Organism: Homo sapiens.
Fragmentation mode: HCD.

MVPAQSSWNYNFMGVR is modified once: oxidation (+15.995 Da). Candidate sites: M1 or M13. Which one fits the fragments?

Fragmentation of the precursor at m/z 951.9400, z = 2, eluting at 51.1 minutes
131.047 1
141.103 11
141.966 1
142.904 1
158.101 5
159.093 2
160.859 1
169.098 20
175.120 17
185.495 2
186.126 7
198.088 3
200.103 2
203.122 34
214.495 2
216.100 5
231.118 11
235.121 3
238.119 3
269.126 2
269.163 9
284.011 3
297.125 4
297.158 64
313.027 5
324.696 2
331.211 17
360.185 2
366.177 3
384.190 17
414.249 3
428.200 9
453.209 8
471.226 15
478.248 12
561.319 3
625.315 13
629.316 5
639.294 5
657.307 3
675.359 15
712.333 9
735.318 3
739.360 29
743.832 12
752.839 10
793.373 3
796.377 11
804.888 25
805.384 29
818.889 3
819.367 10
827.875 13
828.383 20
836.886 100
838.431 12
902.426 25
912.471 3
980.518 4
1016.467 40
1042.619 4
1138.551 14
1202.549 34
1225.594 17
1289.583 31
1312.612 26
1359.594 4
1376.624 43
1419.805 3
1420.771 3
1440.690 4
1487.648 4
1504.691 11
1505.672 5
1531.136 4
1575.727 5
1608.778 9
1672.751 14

The evidence from y14 2+ at 836.886, y8 at 1016.467 and y11 at 1376.624 fits M13 and not M1. The modification is located at M13, i.e. MVPAQSSWNYNFM[Oxidation]GVR.

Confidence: very high
Labelled peaks: 141.103: internal-PA-CO, 159.093: Imm-W, 169.098: internal-PA, 175.120: y1, 198.088: internal-QS-H2O, 200.103: internal-AQ, 203.122: a2, 216.100: internal-QS, 231.118: b2, 297.158: internal-PAQ, 331.211: y3, 384.190: internal-PAQS, 414.249: y4-CH4SO, 471.226: internal-PAQSS, 478.248: y4, 561.319: y5-CH4SO, 625.315: y5, 657.307: internal-PAQSSW, 675.359: y6-CH4SO, 739.360: y6, 743.832: y12-H2O 2+, 752.839: y12 2+, 804.888: y14-CH4SO 2+, 805.384: y14-CH4SO 2+ isotope, 827.875: y14-H2O 2+, 828.383: y14-H2O 2+ isotope, 836.886: y14 2+, 838.431: y7-CH4SO, 902.426: y7, 1016.467: y8, 1138.551: y9-CH4SO, 1202.549: y9, 1289.583: y10, 1312.612: y11-CH4SO, 1359.594: y11-NH3, 1376.624: y11, 1487.648: y12-NH3, 1575.727: y13, 1672.751: y14